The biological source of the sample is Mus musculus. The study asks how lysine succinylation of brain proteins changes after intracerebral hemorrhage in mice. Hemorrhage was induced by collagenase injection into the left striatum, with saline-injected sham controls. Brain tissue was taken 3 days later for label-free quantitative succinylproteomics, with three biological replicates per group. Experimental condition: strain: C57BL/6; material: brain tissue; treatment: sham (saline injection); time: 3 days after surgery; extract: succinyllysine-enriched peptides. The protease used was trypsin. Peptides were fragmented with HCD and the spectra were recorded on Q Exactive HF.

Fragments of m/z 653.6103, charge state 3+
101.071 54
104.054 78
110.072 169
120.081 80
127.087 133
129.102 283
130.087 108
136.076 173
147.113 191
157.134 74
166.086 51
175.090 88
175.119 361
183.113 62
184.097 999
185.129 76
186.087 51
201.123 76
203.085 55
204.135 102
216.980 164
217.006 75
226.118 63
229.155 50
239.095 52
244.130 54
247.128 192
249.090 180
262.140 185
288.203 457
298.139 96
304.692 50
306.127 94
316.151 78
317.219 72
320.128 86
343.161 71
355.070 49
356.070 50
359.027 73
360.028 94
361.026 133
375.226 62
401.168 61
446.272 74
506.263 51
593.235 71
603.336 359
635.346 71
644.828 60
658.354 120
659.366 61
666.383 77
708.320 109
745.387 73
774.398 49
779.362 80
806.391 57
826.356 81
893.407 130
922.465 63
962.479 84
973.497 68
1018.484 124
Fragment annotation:
- y1, 147.113
- y2, 262.140
- y3, 375.226
- y4, 506.263
- y6, 708.320
- y7, 779.362
- y8, 893.407
- b2, 249.090
- b3, 320.128
- y1-H2O, 129.102
- y1-NH3, 130.087
- y2-H2O, 244.130
- imm M, 104.054
Likeliest peptide: M(ox)TAMDNASK(succ)NASDMIDK - 0.98
Elemental formula: C76H127N21O33S3 | Calculated monoisotopic mass: 1957.8067 Da | Mass error: +1.2 ppm | Backbone bonds with an ion: 9 of 16 | Measured neutral mass: 1957.809 Da | Order not shown by the fragments: M1-T2, M4-K9, S12-D13